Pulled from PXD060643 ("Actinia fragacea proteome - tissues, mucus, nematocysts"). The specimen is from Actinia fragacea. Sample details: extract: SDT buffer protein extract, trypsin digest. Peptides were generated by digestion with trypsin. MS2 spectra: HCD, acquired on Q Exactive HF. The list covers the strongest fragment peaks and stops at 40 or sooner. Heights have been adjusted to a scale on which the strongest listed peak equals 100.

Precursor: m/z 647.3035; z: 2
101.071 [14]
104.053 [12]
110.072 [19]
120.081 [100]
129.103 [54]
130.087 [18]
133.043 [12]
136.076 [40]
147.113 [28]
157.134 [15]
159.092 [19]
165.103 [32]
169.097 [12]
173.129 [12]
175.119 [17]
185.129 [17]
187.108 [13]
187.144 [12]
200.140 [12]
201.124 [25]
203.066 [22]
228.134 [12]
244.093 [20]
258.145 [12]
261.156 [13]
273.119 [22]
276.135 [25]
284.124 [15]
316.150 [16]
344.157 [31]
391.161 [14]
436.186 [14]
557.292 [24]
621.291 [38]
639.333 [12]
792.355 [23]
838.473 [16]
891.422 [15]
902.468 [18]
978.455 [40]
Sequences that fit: {"SDISVENLC[+57.0215]EK": "99%"}
Intensity explained: 29%
Protein match: Uncharacterized protein LOC116299195 (LOC116299195, A0A6P8I6T8)
Peak assignments: {"147.113": "y1", "436.186": "y3", "792.355": "y6", "891.422": "y7", "978.455": "y8", "203.066": "b2", "316.150": "b3", "129.103": "y1-H2O", "130.087": "y1-NH3", "258.145": "y2-H2O", "133.043": "imm. C(cam)"}